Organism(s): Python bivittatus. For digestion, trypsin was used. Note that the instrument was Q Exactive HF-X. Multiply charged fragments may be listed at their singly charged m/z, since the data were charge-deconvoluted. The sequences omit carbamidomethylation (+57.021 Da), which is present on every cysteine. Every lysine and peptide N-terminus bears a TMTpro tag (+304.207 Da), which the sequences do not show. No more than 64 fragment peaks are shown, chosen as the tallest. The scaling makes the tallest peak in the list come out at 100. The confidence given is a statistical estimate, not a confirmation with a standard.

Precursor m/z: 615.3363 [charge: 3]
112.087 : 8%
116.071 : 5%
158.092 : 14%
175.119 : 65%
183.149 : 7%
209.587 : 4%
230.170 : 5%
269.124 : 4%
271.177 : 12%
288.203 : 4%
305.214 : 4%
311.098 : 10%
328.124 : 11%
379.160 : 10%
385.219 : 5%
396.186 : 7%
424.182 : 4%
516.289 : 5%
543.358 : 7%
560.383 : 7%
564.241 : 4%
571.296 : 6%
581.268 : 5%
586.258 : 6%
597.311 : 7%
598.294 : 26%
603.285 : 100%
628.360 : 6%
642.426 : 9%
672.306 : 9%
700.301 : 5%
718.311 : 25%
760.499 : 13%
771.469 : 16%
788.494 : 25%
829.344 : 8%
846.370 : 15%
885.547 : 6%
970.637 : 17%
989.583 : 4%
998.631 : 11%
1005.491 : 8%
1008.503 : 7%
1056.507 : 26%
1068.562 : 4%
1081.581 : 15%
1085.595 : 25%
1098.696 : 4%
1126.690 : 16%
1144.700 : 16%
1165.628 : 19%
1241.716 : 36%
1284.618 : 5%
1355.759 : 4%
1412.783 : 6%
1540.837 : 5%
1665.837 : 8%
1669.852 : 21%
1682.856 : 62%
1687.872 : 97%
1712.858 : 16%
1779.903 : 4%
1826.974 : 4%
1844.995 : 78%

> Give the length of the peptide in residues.
It has 14 residues.

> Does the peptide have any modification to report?
The answer is yes: deamidation on N8.

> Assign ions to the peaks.
* 603.285 = y6
* 175.119 = y1
* 1241.716 = b8
* 1056.507 = y10
* 718.311 = y7
* 788.494 = b4
* 970.637 = a6
* 771.469 = b4-NH3
* 1126.690 = b7
* 846.370 = y8
* 158.092 = y1-NH3
* 760.499 = a4
* 998.631 = b6
* 642.426 = b3-NH3
* 829.344 = y8-NH3
* 112.087 = R-NH3 immonium
* 543.358 = b2-NH3
* 560.383 = b2
* 1412.783 = b11
* 885.547 = b5
* 586.258 = y6-NH3
* 700.301 = y7-H2O
* 385.219 = RVE internal
* 1284.618 = y12
* 1540.837 = b12
* 305.214 = whole tag
* 1355.759 = b10
* 1098.696 = a7

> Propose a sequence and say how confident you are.
1. VRVEPIQN(deam)GGGQER: near certain

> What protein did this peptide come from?
Cysteine desulfurase (NFS1, A0A9F2WFV5), residues 261 to 274.

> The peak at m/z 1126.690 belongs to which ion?
Ion: b7. m/z: 1126.690. Corresponds to the first 7 residues (VRVEPIQ), charge 1+.